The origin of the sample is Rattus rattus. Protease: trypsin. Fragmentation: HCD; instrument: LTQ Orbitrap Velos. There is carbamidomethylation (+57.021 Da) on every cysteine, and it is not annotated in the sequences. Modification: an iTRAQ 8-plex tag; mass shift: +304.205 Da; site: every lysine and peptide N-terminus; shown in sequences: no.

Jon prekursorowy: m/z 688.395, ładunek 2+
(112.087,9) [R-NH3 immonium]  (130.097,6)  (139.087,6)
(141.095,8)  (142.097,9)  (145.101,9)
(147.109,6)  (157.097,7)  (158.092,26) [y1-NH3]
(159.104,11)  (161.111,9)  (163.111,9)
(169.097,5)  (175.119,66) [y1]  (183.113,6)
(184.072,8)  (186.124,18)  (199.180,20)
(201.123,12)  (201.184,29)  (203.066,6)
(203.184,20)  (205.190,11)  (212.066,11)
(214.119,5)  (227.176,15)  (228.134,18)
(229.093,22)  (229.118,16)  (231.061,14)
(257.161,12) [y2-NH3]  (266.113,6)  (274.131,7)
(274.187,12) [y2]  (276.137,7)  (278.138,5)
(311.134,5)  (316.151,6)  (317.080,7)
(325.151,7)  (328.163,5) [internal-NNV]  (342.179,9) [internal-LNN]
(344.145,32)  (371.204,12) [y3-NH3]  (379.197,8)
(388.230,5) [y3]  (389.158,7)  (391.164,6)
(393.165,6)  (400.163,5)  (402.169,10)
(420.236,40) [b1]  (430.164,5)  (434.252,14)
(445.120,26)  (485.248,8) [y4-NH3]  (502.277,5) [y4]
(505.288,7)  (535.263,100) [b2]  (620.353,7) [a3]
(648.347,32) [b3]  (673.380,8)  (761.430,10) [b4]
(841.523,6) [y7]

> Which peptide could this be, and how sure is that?
DDLLLNNVR
Conf.: 0.99

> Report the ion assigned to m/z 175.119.
The annotation at m/z 175.119 is y1, which stands for the last residue (R), charge 1+.